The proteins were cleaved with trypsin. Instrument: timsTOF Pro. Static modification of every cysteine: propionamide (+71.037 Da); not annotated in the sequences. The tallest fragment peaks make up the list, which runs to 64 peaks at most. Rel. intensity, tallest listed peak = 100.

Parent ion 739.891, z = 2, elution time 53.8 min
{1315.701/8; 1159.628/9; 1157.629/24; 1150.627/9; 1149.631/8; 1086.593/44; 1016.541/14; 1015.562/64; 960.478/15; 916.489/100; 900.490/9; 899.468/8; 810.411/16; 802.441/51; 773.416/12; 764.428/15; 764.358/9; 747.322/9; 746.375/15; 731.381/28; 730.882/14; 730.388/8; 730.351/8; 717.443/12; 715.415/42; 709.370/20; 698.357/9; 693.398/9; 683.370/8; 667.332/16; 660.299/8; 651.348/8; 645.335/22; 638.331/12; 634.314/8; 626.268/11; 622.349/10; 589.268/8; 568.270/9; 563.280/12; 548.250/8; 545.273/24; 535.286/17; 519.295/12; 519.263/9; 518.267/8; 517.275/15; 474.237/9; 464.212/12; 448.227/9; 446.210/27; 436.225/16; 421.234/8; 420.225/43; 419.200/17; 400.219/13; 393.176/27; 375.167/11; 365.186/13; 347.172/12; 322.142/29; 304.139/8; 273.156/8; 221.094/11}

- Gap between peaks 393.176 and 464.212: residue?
  The step is 71.036; alanine (A) has residue mass 71.037 and matches it.

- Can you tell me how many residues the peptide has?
  Length: 14 residues.

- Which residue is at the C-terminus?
  Residue: lysine (K).

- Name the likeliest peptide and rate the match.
  YGTAAVNSPVVSWK (very high, 99%)

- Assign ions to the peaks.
  420.23 = y3 | 519.30 = y4 | 715.42 = y6 | 802.44 = y7 | 916.49 = y8 | 1015.56 = y9 | 1086.59 = y10 | 1157.63 = y11 | 1315.70 = y13 | 221.09 = b2 | 322.14 = b3 | 393.18 = b4 | 464.21 = b5 | 563.28 = b6 | 764.36 = b8 | 960.48 = b10 | 899.47 = y8-NH3 | 535.29 = y10-NH3++ | 375.17 = b4-H2O | 446.21 = b5-H2O | 545.27 = b6-H2O | 660.30 = b7-NH3 | 747.32 = b8-NH3 | 730.88 = p-H2O++ | 731.38 = p-NH3++

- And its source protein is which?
  Catenin alpha-2 (CTNNA2, P26232), residues 894 to 907.